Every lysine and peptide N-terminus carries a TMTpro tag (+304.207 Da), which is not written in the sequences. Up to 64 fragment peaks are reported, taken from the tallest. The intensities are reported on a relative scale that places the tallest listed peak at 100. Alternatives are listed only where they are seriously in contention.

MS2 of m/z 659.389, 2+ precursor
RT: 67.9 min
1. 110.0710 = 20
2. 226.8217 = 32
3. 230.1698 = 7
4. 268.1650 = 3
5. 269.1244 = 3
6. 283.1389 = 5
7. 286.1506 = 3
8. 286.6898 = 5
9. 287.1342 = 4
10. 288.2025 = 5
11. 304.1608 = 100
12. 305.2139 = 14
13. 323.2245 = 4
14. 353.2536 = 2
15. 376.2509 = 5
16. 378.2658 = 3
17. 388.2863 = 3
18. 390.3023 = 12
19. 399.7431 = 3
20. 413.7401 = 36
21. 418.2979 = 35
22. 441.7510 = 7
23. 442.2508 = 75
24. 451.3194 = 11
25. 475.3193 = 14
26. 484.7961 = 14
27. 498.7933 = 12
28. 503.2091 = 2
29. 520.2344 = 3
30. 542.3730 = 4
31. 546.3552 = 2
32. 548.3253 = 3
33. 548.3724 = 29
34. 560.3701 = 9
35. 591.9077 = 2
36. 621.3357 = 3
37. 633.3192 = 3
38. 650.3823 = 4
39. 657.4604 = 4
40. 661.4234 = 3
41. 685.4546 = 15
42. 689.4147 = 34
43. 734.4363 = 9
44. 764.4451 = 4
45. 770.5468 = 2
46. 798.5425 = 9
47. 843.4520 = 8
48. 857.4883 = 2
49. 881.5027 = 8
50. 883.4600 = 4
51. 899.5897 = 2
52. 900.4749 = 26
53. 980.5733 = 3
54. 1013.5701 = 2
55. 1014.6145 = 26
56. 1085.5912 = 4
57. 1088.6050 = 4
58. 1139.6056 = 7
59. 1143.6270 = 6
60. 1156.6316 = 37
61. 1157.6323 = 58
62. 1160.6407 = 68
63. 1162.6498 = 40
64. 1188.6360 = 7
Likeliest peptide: IGPLLTDER [high]
Modifications: only the fixed ones | Molecular formula: C52[13C]7H101N13[15N]2O18 | Calculated mass: 1316.7625 Da | Matched intensity: 33% | Bond coverage: 6 of 8 | Protein: tRNA (guanosine(18)-2'-O)-methyltransferase (spoU, Q6MNP1) | Protein positions: 25-33 | Organism: Bdellovibrio bacteriovorus | Order not fixed by the main ion series: P3-L4, E8-R9
Ion assignments: int. GPL (268.1650), y2-18 (286.1506), y2-17 (287.1342), y2 (304.1608), whole tag (305.2139), a1 (390.3023), b1 (418.2979), b2 (475.3193), y4-17 (503.2091), y4 (520.2344), y5 (633.3192), prec-18^2+ (650.3823), a4 (657.4604), b4 (685.4546), a5 (770.5468), b5 (798.5425), y7 (843.4520), y8-17 (883.4600), b6 (899.5897), y8 (900.4749), b7 (1014.6145)
Probable second peptide in the scan: ALAEHGIVFGEPK (3+, m/z 659.39): y1 (451.3194), y2 (548.3724), b3 (560.3701), b4 (689.4147), y4 (734.4363), y5 (881.5027), y6 (980.5733)

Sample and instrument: The sample material stems from Bdellovibrio bacteriovorus HD100. Enzymatic digestion was performed using trypsin. The instrument used was Orbitrap Fusion Lumos.